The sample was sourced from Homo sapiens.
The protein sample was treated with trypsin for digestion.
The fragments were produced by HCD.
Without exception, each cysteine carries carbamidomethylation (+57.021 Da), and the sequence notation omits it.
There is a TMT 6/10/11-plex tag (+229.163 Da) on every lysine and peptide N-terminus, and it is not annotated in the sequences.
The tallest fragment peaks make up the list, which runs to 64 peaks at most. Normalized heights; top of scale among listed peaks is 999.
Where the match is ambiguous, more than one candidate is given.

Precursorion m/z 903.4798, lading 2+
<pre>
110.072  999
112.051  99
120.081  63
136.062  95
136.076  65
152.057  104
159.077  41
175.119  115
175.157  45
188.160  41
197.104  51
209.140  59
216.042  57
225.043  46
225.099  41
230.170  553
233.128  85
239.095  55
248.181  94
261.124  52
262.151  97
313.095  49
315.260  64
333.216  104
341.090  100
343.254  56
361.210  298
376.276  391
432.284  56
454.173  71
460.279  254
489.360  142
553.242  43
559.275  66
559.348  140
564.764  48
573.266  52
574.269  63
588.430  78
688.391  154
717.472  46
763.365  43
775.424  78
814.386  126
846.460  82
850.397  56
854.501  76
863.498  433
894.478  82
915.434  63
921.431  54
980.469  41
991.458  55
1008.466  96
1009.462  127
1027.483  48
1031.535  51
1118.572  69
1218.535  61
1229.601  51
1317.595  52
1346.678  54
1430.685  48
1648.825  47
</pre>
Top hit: MVVESAY(+79.97)EVIK
Confidence: firm
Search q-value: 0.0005 | Observed mass: 1804.945 Da
Ion assignments: [(136.076, "immonium Y"), (216.042, "immonium Y(ph)"), (230.170, "whole tag"), (333.216, "a1"), (361.210, "b1"), (376.276, "y1"), (432.284, "a2"), (460.279, "b2"), (489.360, "y2"), (559.348, "b3"), (588.430, "y3"), (688.391, "b4"), (717.472, "y4"), (775.424, "b5"), (846.460, "b6"), (894.478, "precursor-H2O 2+"), (1031.535, "y6"), (1118.572, "y7"), (1218.535, "b8"), (1229.601, "y8-H2O"), (1317.595, "b9"), (1346.678, "y9"), (1430.685, "b10")]